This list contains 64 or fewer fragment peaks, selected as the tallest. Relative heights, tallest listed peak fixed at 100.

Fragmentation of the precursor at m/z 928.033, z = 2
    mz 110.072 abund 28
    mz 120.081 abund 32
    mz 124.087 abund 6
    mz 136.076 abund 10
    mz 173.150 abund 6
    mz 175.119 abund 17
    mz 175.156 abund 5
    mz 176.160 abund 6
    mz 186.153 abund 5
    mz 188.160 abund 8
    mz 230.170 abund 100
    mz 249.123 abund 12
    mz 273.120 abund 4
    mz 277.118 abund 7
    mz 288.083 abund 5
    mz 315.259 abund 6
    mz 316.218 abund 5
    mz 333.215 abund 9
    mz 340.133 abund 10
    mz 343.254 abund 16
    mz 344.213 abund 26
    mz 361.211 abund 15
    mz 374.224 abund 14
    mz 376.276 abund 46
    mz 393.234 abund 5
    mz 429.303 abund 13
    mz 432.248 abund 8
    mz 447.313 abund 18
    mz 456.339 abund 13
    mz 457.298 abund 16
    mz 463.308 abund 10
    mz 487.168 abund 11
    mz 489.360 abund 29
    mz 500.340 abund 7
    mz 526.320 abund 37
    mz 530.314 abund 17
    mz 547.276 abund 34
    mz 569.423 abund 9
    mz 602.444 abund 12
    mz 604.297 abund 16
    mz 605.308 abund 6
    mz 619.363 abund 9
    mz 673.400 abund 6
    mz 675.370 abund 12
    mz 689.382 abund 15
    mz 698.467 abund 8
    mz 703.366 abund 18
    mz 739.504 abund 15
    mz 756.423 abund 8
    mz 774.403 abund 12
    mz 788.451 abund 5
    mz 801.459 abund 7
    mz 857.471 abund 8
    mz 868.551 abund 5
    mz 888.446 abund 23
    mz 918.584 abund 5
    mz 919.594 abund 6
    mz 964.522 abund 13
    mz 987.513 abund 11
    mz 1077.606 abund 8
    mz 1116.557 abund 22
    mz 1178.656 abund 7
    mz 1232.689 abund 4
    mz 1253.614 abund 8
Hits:
  (+229.16)-MADGVANVEHILK(+229.16) | very strong
PTMs: a TMT 6/10/11-plex tag on the N-terminus and a TMT 6/10/11-plex tag on K13
Molecular formula: C76[13C]8H141N19[15N]2O23S
Protein's organism: Mus musculus
Order not fixed by the main ion series: none
Fragment annotation:
mz,ion
230.170,cleaved tag
376.276,y1
547.276,b3
489.360,y2
110.072,imm H
888.446,b7
1116.557,b9
703.366,b5
604.297,b4
361.211,b1
739.504,y4
602.444,y3
774.403,b6
675.370,a5
987.513,b8
333.215,a1
1253.614,b10
432.248,b2
868.551,y5

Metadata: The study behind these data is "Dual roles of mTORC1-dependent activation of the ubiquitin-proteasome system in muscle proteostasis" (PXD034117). Origin (species): Mus musculus. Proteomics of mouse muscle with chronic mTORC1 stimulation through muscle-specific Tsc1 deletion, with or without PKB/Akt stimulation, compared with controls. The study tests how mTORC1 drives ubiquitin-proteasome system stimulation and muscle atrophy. Sample conditions: material: skeletal muscle. The sample was digested using trypsin. Mass spectrometer used: Q Exactive HF.